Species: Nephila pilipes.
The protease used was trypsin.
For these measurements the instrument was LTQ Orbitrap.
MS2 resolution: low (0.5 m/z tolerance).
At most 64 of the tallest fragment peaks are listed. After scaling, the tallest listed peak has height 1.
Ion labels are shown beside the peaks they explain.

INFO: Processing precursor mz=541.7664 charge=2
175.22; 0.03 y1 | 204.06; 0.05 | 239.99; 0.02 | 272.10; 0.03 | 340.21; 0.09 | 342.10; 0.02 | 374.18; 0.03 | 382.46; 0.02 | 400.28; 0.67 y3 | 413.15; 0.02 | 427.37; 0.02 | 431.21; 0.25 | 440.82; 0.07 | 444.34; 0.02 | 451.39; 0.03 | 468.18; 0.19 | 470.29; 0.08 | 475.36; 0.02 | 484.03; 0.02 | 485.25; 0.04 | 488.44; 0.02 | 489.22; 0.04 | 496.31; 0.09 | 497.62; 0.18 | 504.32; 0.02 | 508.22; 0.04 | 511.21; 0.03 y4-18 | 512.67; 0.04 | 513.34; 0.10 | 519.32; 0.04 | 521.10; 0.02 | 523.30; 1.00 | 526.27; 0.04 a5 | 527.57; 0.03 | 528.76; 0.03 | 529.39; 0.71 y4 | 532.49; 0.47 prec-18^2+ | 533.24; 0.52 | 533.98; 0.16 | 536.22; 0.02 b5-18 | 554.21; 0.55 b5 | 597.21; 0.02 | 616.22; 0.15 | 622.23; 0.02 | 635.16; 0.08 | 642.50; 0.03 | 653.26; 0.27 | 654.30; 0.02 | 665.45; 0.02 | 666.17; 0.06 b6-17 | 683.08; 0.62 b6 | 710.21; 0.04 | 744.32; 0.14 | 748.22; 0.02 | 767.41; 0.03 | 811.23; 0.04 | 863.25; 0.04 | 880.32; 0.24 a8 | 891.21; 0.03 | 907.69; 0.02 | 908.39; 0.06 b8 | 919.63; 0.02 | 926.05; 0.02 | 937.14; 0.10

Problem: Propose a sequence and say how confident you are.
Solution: [Gln->pyro-Glu]-QQSNIEPQR
Reliability: 85%
Other contenders: something unlisted, 15%

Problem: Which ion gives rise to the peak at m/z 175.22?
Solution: Identity of m/z 175.22: y1 - the last residue (R), charge 1+.

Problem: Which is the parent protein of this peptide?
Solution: Tubuliform egg casing silk strands structural domain-containing protein (NPIL_571941, A0A8X6MY14), residues 224 to 232.

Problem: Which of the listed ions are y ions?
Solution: y1, y3 and y4.

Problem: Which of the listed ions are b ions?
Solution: b5, b6 and b8.